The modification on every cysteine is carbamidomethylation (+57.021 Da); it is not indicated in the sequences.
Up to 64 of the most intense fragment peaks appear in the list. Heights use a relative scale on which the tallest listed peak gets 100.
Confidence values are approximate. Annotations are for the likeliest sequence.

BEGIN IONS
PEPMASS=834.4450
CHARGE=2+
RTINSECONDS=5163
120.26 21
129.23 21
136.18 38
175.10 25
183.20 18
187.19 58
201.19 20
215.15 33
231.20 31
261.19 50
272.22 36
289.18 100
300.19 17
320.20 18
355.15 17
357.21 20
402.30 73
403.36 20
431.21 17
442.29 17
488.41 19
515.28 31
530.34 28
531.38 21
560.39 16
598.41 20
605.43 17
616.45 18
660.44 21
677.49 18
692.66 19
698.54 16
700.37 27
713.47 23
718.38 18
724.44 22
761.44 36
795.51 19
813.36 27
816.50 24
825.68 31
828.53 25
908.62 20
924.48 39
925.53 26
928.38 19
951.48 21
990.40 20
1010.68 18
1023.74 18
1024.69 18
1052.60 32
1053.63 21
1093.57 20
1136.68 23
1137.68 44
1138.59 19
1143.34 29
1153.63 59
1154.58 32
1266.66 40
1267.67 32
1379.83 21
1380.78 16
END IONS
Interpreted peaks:
- 136.18: Y immonium
- 175.10: y1
- 261.19: a2
- 289.18: y2 or b2
- 402.30: y3 or b3
- 515.28: b4
- 560.39: y5
- 598.41: b5-H2O
- 616.45: b5
- 761.44: y7
- 825.68: precursor-H2O 2+
- 924.48: y8
- 925.53: y8 M+1
- 1052.60: y9
- 1053.63: y9 M+1
- 1153.63: y10
- 1154.58: y10 M+1
- 1266.66: y11
- 1267.67: y11 M+1
- 1379.83: y12 or b12
Proposed peptides: {"(+26.02)-VYILTQYNSASLNR": "85%", "something else": "15%"}
Modifications: an acetaldehyde adduct on the N-terminus | Theoretical neutral mass: 1666.8679 Da | Precursor mass error: +4.5 ppm | Explained intensity: 43% | Backbone bonds with an ion: 7 of 13 | Precursor neutral mass: 1666.875 Da | Order not shown by the fragments: V1-I3, N8-S9, A10-N13

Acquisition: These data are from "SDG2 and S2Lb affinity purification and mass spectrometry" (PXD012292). This sample is of Arabidopsis thaliana origin. Sample details: material: seedlings; time: 10 days old. Proteins were cut into peptides with trypsin. Acquired on Orbitrap Fusion. Fragment m/z values are accurate only to about 0.5.